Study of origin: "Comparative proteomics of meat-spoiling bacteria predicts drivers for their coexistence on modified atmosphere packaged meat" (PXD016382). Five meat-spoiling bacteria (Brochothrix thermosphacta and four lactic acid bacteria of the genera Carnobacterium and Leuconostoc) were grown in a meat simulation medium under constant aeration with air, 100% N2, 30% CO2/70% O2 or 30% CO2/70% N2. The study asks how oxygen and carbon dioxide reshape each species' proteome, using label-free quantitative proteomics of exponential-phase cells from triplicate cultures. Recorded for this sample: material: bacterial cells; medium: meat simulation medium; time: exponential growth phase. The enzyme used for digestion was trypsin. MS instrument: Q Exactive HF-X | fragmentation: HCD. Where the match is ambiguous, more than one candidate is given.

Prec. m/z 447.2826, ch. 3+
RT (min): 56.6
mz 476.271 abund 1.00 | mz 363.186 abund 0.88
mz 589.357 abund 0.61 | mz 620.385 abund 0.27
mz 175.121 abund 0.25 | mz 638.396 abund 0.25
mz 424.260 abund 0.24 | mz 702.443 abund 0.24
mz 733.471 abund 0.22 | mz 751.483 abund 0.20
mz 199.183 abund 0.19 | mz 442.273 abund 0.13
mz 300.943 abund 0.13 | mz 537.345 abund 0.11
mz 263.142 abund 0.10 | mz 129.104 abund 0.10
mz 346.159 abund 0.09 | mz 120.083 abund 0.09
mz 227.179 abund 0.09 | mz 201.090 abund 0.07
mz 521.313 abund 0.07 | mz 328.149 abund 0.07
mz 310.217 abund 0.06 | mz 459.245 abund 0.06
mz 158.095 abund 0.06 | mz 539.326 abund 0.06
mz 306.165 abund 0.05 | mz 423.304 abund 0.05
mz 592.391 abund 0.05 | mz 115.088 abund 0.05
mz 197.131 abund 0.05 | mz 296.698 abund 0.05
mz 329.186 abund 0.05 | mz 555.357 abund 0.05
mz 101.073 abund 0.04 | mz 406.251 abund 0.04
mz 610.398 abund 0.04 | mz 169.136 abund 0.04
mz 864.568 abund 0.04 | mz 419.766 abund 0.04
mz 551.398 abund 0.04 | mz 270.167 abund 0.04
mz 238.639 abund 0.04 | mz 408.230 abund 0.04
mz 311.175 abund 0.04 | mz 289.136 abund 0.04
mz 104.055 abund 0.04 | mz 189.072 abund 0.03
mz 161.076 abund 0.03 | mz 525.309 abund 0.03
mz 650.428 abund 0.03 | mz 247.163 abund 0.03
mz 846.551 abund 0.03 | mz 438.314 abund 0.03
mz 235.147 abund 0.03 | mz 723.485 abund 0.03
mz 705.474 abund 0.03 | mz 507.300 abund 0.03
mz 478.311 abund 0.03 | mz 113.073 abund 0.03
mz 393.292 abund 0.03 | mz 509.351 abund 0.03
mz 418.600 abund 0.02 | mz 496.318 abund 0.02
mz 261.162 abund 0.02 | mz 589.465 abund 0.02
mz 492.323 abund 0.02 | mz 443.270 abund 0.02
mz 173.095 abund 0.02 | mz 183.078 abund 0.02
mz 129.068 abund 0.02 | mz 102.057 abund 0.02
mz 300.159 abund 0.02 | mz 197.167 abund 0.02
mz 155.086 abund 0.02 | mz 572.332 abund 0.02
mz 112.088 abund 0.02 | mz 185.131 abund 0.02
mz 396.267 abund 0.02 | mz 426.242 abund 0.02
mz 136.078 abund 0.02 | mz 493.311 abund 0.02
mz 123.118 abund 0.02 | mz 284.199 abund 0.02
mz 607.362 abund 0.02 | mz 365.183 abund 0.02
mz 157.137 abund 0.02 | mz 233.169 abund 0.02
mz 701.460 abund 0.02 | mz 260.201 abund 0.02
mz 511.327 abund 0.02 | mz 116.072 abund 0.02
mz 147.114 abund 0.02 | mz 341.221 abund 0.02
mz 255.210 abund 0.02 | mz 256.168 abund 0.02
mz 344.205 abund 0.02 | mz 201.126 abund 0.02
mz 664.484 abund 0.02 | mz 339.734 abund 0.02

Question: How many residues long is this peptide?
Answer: 12 residues in total.

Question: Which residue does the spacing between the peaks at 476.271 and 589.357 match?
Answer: Measured gap 113.086 versus residue mass 113.084: a match to leucine or isoleucine (L/I).

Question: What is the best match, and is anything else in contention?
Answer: EAKLPVLLLGMR (99%)

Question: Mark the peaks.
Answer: 175.121 is y1; 306.165 is y2; 363.186 is y3; 476.271 is y4; 238.639 is y4²⁺; 589.357 is y5; 702.443 is y6; 201.090 is b2; 329.186 is b3; 442.273 is b4; 539.326 is b5; 270.167 is b5²⁺; 638.396 is b6; 751.483 is b7; 864.568 is b8; 158.095 is y1-NH3; 289.136 is y2-NH3; 346.159 is y3-NH3; 459.245 is y4-NH3; 572.332 is y5-NH3; 183.078 is b2-H2O; 311.175 is b3-H2O; 424.260 is b4-H2O; 521.313 is b5-H2O; 261.162 is b5-H2O²⁺; 620.385 is b6-H2O; 733.471 is b7-H2O; 846.551 is b8-H2O; 102.057 is a1; 173.095 is a2; 511.327 is a5; 610.398 is a6; 723.485 is a7; 161.076 is internal GM-CO; 169.136 is internal PV-CO; 189.072 is internal GM; 197.131 is internal PV; 199.183 is internal LL-CO; 227.179 is internal LL; 284.199 is internal LLG; 310.217 is internal LPV; 423.304 is internal LPVL; 438.314 is internal KLPV; 104.055 is Imm-M; 112.088 is Imm-R-NH3

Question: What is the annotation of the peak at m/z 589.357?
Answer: m/z 589.357 is due to y5, that is, the last 5 residues (LLGMR), charge 1+.

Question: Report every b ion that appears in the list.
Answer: b2, b3, b4, b5, b6, b7 and b8.

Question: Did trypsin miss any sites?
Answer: Missed sites: 1, after K3.

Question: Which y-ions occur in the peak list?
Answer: y1, y2, y3, y4, y5 and y6.